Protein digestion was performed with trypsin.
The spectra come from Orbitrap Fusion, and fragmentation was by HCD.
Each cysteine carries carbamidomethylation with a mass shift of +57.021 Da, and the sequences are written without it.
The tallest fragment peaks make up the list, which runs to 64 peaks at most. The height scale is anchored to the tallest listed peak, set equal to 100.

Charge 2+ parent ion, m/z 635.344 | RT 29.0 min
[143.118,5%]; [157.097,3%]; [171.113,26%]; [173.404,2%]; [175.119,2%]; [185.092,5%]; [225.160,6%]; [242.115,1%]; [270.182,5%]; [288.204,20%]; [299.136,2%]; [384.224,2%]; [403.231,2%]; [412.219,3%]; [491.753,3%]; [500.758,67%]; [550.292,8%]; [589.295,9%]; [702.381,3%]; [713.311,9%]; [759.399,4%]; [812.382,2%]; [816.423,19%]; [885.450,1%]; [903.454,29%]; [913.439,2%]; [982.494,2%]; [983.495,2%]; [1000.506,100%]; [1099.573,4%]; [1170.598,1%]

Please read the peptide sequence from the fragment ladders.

The uncharged mass of the precursor at m/z 635.344 (2+) is 1268.673 Da.

y ions, from the C-terminus, starting at water plus a proton (19.018):
y1 175.119: +156.101 = R
y2 288.204: +113.085 = L/I
y3 403.231: +115.027 = D
y? 589.295: +186.064 = a gap consistent with W, or A + D, or E + G
y? 702.381: +113.086 = L/I
y? 759.399: +57.018 = G
y? 816.423: +57.024 = G
y? 903.454: +87.031 = S
y? 1000.506: +97.052 = P
y? 1099.573: +99.067 = V
Delta (MH+ - last y): 170.11 = a gap consistent with A + V, or G + L/I

b series, N-terminal residue first, counted from a proton (1.007):
b2 171.113: +170.106 = a gap consistent with A + V, or G + L/I
b3 270.182: +99.069 = V
b? 982.494: +712.312 = an unresolved gap
From the final b ion to the full peptide (MH+, water subtracted): 269.18 = a gap consistent with L/I + R

These singly charged ions give only part of the sequence: <170.106>VPSGGL<186.064>DLR. I and L are not distinguished.

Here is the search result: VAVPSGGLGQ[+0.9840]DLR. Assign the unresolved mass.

- VA: calculated 170.106, observed 170.106
- GQ[+0.9840]: calculated 186.064, observed 186.064
The whole peptide comes to 1268.672 Da, against 1268.673 measured.

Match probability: 95%
Peak annotations:
143.118,a(2)
157.097,int PS-28
171.113,b(2)
175.119,y(1)
185.092,int PS
242.115,int PSG
270.182,b(3)
288.204,y(2)
299.136,int PSGG
403.231,y(3)
412.219,int PSGGL
491.753,y(10)-18^2+
500.758,y(10)^2+
550.292,y(11)^2+
589.295,y(5)
702.381,y(6)
759.399,y(7)
816.423,y(8)
885.450,y(9)-18
903.454,y(9)
982.494,b(11)
983.495,b(11) 13C
1000.506,y(10)
1099.573,y(11)